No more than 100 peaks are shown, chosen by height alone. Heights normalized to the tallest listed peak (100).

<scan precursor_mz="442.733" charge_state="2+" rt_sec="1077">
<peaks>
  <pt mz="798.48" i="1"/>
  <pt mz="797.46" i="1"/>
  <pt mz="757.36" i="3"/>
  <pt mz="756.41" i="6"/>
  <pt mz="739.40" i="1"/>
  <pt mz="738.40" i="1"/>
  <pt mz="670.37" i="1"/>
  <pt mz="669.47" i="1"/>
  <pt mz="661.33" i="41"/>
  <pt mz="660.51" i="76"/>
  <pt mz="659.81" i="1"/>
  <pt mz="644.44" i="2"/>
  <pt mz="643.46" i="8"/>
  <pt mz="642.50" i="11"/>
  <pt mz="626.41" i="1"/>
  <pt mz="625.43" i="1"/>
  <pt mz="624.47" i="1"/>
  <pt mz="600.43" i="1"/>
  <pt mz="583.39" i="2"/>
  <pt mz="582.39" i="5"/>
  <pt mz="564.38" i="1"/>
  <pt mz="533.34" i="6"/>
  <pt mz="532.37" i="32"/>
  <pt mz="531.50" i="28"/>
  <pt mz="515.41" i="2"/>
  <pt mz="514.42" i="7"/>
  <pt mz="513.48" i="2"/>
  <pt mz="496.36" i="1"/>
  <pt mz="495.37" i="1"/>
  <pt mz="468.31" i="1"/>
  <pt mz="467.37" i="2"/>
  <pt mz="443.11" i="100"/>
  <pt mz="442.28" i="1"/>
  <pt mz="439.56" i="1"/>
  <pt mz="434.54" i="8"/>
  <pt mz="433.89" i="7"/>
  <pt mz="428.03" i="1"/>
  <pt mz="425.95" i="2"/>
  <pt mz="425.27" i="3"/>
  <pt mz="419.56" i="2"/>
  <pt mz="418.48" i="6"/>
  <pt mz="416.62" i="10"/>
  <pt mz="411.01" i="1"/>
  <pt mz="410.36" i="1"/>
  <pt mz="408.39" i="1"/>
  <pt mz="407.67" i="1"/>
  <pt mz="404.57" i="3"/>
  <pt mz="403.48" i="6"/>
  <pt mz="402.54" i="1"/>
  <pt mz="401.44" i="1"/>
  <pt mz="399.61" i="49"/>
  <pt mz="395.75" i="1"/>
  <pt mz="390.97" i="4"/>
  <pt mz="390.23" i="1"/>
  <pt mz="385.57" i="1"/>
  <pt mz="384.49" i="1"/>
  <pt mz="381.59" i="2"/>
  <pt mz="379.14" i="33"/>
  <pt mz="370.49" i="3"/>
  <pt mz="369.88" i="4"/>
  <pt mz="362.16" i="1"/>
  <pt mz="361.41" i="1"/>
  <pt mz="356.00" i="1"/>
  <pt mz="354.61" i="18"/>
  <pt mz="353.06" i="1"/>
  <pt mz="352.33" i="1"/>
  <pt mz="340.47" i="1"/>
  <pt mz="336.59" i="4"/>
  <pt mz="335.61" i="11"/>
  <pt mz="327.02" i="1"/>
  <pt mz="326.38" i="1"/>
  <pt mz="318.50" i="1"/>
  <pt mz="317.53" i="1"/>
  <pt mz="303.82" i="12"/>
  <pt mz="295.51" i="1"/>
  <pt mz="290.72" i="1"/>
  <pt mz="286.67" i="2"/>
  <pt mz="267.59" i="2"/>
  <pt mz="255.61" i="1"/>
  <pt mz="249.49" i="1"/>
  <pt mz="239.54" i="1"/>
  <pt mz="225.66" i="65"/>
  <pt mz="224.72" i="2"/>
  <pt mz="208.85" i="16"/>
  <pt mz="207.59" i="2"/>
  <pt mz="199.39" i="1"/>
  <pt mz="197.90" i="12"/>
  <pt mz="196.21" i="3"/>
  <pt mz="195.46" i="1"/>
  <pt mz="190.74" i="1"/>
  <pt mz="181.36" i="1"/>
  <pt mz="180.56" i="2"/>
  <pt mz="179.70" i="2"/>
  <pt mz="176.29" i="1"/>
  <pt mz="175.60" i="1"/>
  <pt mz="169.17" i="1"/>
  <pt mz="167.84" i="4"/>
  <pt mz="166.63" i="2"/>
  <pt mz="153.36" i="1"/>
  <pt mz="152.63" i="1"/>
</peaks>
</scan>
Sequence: SHEIDRK (prob. 0.80)
Precursor neutral mass: 883.451 Da
Peaks accounted for: y5 at 660.51; y6^2 at 399.61; y5 M+1 at 661.33; y4 at 531.50; y5-H2O at 642.50; precursor-H2O^2 at 433.89; y4-NH3 at 514.42; y3 at 418.48; b5 at 582.39; y3 M+1 at 419.56; y4-NH3 M+1 at 515.41; y4-H2O at 513.48; b4 at 467.37; b5 M+1 at 583.39; b4 M+1 at 468.31

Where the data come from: Conditions of this sample: organism: enrichment culture (Acetobacterium wieringae and Comamonas sp.); material: cells; medium: H2/bicarbonate minimal medium; treatment: isoprene; time: 10 days. Proteins were proteolysed with trypsin. Tandem mass spectra were obtained on Orbitrap Fusion Lumos by means of HCD fragmentation. Fragment masses are of low resolution, good to about 0.5 m/z.